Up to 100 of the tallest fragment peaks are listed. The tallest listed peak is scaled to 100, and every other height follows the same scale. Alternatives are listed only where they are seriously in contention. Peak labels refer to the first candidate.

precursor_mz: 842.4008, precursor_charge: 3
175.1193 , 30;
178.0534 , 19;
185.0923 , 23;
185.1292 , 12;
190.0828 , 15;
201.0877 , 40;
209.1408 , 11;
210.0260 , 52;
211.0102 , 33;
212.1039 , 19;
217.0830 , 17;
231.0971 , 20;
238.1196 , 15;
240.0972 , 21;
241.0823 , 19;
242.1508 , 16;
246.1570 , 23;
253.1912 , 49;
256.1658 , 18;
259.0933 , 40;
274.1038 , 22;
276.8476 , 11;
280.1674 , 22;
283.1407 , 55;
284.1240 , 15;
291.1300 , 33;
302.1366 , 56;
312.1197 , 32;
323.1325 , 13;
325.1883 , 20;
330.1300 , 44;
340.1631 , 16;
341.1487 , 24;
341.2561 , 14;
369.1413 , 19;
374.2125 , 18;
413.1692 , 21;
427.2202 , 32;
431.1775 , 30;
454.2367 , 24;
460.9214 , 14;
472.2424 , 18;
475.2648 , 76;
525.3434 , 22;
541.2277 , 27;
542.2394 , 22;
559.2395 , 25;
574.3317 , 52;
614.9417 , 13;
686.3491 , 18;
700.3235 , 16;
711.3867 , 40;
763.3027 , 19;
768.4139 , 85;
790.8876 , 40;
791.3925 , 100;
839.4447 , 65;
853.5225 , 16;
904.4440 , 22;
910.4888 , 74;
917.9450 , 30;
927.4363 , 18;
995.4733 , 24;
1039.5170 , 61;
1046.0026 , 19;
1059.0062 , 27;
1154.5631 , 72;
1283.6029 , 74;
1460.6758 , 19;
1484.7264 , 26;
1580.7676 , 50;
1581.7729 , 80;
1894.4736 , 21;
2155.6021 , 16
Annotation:
| m/z | ion |
|---|---|
| 175.1193 | y1 |
| 185.0923 | internal-PS |
| 201.0877 | internal-AE |
| 217.0830 | internal-DT |
| 231.0971 | internal-EE-CO |
| 241.0823 | internal-EE-H2O |
| 242.1508 | internal-AGI |
| 246.1570 | y2 |
| 259.0933 | internal-EE |
| 274.1038 | internal-GDT |
| 284.1240 | b3-H2O |
| 302.1366 | b3 |
| 312.1197 | internal-AEE-H2O |
| 330.1300 | internal-AEE |
| 374.2125 | y3 |
| 413.1692 | b4-H2O |
| 427.2202 | internal-PSLE |
| 431.1775 | b4 |
| 475.2648 | y4 |
| 541.2277 | b6-H2O |
| 559.2395 | b6 |
| 574.3317 | y5 |
| 711.3867 | y6 |
| 768.4139 | y7 |
| 790.8876 | y15²⁺ |
| 839.4447 | y8 |
| 910.4888 | y9 |
| 927.4363 | y18²⁺ |
| 1039.5170 | y10 |
| 1154.5631 | y11 |
| 1283.6029 | y12 |
| 1580.7676 | y15 |
| 1581.7729 | y15+i |
Peptide call: TAEEAGIGDTPSLEDEAAGHVTQAR
ID confidence: confident, 99%
Precursor error: +5.1 ppm
Matched intensity: 58%
Cleavages seen: 17 of 24
From protein: Isoform Tau-C of Microtubule-associated protein tau (MAPT, P10636-5)
Position in protein: 102-126
Organism: Homo sapiens
Residues the ladder does not order: T1-E3, A5-G6, G8-T10, P11-L13

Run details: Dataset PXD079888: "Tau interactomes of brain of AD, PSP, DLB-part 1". The biological material was derived from Homo sapiens. Conditions of this sample: material: postmortem brain; clinical group: dementia with Lewy bodies; treatment: pull-down with T18 anti-misfolded tau antibody. The enzyme used for digestion was trypsin. These are HCD spectra acquired on Q Exactive.